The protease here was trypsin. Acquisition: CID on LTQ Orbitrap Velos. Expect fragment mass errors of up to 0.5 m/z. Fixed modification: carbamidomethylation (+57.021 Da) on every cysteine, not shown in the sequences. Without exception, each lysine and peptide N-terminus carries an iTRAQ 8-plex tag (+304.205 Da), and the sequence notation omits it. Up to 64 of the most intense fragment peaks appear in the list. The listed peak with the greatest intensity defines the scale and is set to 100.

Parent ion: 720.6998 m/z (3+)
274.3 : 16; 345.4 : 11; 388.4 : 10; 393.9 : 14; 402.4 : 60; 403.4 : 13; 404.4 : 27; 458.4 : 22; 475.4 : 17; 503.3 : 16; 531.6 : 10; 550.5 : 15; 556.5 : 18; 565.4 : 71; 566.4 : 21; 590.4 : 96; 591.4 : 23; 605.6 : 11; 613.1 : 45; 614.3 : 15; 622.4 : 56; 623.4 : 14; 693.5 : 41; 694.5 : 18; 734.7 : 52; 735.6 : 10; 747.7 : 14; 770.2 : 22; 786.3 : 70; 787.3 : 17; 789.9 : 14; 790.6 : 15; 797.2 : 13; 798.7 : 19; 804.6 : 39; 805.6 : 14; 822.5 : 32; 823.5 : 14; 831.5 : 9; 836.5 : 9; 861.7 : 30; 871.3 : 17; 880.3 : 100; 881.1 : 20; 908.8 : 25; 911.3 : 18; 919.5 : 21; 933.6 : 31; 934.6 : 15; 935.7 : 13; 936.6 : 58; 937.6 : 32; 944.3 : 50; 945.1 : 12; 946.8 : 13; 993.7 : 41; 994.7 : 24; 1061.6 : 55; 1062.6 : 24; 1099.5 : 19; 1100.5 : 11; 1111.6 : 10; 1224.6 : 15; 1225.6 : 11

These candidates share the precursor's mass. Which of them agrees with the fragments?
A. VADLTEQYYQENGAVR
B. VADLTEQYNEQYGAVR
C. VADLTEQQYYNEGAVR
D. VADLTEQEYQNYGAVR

The answer is B.

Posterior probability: 99%
Interpreted peaks: {"880.3": "b(12)^2", "590.4": "b(3)", "565.4": "y(5)", "786.3": "y(13)^2", "402.4": "y(4)", "936.6": "y(8)", "1061.6": "b(7)", "734.7": "b(10)^2", "944.3": "b(14)^2", "613.1": "b(8)^2", "693.5": "y(6)", "993.7": "b(15)^2", "804.6": "b(5)", "822.5": "y(7)", "937.6": "y(8) M+1", "933.6": "b(6)", "404.4": "b(1)", "908.8": "b(13)^2", "1062.6": "b(7) M+1", "591.4": "b(3) M+1", "566.4": "y(5) M+1", "919.5": "y(8)-17", "798.7": "b(11)^2", "1099.5": "y(9)", "694.5": "y(6) M+1", "475.4": "b(2)", "274.3": "y(2)", "1224.6": "b(8)", "934.6": "b(6) M+1", "550.5": "y(9)^2", "805.6": "b(5) M+1", "823.5": "y(7) M+1", "403.4": "y(4) M+1", "345.4": "y(3)", "1225.6": "b(8) M+1", "1100.5": "y(9) M+1"}